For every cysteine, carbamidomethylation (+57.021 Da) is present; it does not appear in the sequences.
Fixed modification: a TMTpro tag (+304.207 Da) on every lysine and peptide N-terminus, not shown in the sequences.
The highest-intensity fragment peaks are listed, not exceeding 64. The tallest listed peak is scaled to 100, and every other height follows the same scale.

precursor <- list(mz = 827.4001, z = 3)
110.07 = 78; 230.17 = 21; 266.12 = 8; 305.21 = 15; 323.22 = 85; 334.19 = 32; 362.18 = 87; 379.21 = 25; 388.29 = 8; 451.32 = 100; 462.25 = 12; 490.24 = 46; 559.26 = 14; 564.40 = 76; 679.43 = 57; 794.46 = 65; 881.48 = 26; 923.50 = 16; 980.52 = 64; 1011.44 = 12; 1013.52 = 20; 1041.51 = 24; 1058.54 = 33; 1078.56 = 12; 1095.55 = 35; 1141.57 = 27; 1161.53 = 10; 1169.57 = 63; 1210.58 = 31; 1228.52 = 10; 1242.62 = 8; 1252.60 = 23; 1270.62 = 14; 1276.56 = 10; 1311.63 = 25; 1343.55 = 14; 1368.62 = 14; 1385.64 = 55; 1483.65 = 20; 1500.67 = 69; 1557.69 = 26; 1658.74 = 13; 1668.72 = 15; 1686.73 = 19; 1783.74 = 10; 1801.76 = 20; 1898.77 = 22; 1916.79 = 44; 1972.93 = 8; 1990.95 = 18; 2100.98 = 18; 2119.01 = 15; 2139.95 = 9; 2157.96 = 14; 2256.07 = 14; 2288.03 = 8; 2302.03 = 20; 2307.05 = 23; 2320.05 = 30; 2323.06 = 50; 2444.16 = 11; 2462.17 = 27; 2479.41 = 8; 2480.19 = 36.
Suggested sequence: QLHQSCQ[Ammonia-loss]TDDGEDDLK
Posterior probability: 0.40
Next best: QLHQ[Ammonia-loss]SCQTDDGEDDLK (confidence 0.15); Q[Ammonia-loss]LHQSCQTDDGEDDLK (confidence 0.15)
The doubt is over which residue is modified.
Measured neutral mass: 2479.178 Da
Interpreted peaks for the leading candidate: y1 (451.32), immonium H (110.07), y2 (564.40), b10 (1500.67), y4 (794.46), y6 (980.52), b7 (1169.57), y3 (679.43), b9 (1385.64), b14 (1916.79), prec (2480.19), y7 (1095.55), b6 (1058.54), y8 (1210.58), a7 (1141.57), b11 (1557.69), b5-NH3 (881.48), y9 (1311.63), int(LHQ) (379.21), b6-NH3 (1041.51), b8-H2O (1252.60), b14-H2O (1898.77), b13 (1801.76), b10-NH3 (1483.65), b12 (1686.73), y5 (923.50), b12-H2O (1668.72), whole tag (305.21), b9-NH3 (1368.62), b8 (1270.62), a12 (1658.74), b13-H2O (1783.74), int(HQ) (266.12), a8 (1242.62)

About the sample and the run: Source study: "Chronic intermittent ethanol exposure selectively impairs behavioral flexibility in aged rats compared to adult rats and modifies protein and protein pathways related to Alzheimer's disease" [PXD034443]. The sample was sourced from Rattus norvegicus. Recorded for this sample: material: hippocampus; time: young adult (8 weeks old at start); tmt mix: ethanol gavage and water gavage rats; fraction: 13. Digestion protease: trypsin. These spectra were measured on Q Exactive HF.